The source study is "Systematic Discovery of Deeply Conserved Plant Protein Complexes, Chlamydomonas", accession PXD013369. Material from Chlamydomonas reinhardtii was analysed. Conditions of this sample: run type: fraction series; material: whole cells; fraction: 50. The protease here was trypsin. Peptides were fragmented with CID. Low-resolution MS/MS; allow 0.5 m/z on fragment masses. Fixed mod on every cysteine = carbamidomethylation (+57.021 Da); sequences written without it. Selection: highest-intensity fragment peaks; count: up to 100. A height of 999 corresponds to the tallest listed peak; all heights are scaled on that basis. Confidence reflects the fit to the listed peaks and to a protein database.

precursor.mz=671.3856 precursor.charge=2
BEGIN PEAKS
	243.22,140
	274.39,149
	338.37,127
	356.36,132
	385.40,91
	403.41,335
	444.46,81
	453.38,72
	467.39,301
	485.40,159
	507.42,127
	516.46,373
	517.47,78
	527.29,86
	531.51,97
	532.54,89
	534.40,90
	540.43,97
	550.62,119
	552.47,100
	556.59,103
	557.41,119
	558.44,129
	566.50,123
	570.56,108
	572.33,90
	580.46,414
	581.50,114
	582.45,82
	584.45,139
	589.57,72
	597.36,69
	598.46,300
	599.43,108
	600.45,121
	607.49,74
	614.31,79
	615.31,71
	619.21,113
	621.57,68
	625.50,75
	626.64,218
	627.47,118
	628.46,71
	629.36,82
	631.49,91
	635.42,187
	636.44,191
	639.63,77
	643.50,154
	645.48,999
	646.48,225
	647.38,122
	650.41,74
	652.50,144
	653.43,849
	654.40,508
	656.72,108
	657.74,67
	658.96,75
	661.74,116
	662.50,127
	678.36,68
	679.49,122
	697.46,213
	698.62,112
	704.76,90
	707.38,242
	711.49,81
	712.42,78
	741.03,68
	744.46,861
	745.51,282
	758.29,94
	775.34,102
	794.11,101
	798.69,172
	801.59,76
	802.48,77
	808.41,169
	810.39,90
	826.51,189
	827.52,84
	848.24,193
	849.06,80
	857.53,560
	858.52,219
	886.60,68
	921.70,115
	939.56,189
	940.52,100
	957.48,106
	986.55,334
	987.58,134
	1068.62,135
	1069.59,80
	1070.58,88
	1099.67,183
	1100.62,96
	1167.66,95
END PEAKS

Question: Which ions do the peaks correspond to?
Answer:
m/z 403.41: y3
m/z 516.46: y4
m/z 645.48: y5
m/z 744.46: y6
m/z 857.53: y7
m/z 986.55: y8
m/z 1099.67: y9
m/z 550.62: y9++
m/z 243.22: b2
m/z 356.36: b3
m/z 485.40: b4
m/z 598.46: b5
m/z 697.46: b6
m/z 826.51: b7
m/z 939.56: b8
m/z 1068.62: b9
m/z 1167.66: b10
m/z 467.39: b4-H2O
m/z 580.46: b5-H2O
m/z 679.49: b6-H2O
m/z 662.50: parent-H2O++
m/z 517.47: y4 M+1
m/z 581.50: b5-H2O M+1
m/z 599.43: b5 M+1
m/z 646.48: y5 M+1
m/z 698.62: b6 M+1
m/z 745.51: y6 M+1
m/z 827.52: b7 M+1
m/z 858.52: y7 M+1
m/z 940.52: b8 M+1
m/z 987.58: y8 M+1
m/z 1069.59: b9 M+1
m/z 1100.62: y9 M+1

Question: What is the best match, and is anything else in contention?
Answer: ELLELVELEVR
Assignment confidence: 99%

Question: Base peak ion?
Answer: m/z 645.48 corresponds to y5, i.e. the last 5 residues (ELEVR), charge 1+.

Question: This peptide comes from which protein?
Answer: Elongation factor Tu, chloroplastic (tufA, P17746), residues 145 to 155.

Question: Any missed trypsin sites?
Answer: None.

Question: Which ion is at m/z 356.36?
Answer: m/z 356.36 is assigned as b3, that is, the first 3 residues (ELL), charge 1+.